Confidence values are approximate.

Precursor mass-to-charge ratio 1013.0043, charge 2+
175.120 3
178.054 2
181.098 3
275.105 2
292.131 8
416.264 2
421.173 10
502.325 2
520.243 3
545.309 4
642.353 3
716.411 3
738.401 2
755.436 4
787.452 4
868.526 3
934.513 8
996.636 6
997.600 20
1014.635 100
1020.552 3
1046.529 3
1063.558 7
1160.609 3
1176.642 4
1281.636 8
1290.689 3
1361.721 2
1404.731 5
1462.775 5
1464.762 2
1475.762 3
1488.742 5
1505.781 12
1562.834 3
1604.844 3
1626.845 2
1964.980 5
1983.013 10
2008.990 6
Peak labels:
mz,ion
175.120,y1
275.105,b2-NH3
292.131,b2
416.264,y3
421.173,b3
520.243,b4
545.309,y4
716.411,y5
787.452,y6
934.513,y7
1046.529,y8-NH3
1063.558,y8
1176.642,y9
1290.689,y10
1404.731,y11
1488.742,y12-NH3
1505.781,y12
1604.844,y13
Proposed sequence: YQEVTNNLEFAK(carb)ELQR (0.90)
Elemental formula: C88H137N25O30; Error: -1.1 ppm; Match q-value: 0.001; From protein: Caprin-1 (CAPRIN1, Q14444); Species: Homo sapiens; Observed mass: 2023.994 Da; Residues the ladder does not order: Y1-Q2, L14-Q15

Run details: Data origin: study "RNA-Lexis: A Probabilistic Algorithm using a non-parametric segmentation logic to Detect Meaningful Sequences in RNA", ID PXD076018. Sample source (organism): Homo sapiens. Protease for the digest: trypsin. Tandem mass spectra were obtained on Orbitrap Exploris 480. Charge deconvolution was applied to those fragments whose charge was readable.